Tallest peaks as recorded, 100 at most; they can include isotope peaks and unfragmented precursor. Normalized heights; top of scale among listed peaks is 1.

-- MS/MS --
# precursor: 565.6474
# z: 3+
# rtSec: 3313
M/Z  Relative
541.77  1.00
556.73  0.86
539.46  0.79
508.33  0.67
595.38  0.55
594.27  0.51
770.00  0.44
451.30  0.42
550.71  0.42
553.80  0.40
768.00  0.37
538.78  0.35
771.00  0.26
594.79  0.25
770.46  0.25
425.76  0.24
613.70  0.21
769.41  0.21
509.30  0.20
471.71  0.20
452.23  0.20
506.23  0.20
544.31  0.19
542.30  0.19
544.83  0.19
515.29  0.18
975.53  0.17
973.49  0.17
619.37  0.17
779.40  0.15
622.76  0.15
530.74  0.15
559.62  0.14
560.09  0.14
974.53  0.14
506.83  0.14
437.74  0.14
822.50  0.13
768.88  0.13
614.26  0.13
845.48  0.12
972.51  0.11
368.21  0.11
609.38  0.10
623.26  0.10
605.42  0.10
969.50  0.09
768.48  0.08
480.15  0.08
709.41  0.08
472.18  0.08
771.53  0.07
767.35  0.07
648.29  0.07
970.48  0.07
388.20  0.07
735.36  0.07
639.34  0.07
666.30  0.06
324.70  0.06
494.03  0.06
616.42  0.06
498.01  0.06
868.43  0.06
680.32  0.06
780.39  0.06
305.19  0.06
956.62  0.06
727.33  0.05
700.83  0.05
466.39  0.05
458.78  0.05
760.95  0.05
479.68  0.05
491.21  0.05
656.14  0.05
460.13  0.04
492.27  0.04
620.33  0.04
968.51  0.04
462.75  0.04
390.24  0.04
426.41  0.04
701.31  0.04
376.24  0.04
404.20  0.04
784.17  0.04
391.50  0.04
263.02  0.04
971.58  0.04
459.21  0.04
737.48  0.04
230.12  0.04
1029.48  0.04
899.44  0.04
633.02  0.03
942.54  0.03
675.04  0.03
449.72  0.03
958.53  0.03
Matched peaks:
  451.30 y1
  458.78 y6^2+
  471.71 b5^2+
  506.23 b6-18^2+
  508.33 y2
  509.30 y2 13C
  515.29 b6^2+
  541.77 b7-18^2+
  550.71 b7^2+
  594.27 b8^2+
  595.38 y3
  623.26 b9^2+
  666.30 y4
  680.32 b3
  779.40 b4
  780.39 b4 13C
  942.54 b5
  1029.48 b6
Plausible peptides:
* [+304.2071]-M[+15.9949]VEVYSASGK[+304.2071] - 0.99
PTMs: a TMTpro tag on the N-terminus, oxidation on M1 and a TMTpro tag on K10 | Formula: C62[13C]14H125N13[15N]4O23S | Error: -0.1 ppm | Matched intensity: 32% | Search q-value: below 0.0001 | Protein: Uncharacterized protein (KY5_4213, A0A291QBZ8) | Residues: 201-210 | Measured neutral mass: 1693.920 Da | Residues whose order the peaks leave open: M1-E3

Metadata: Species: Streptomyces formicae. The proteins had been digested by trypsin. The spectra come from Orbitrap Eclipse, and fragmentation was by CID. Expect fragment mass errors of up to 0.5 m/z.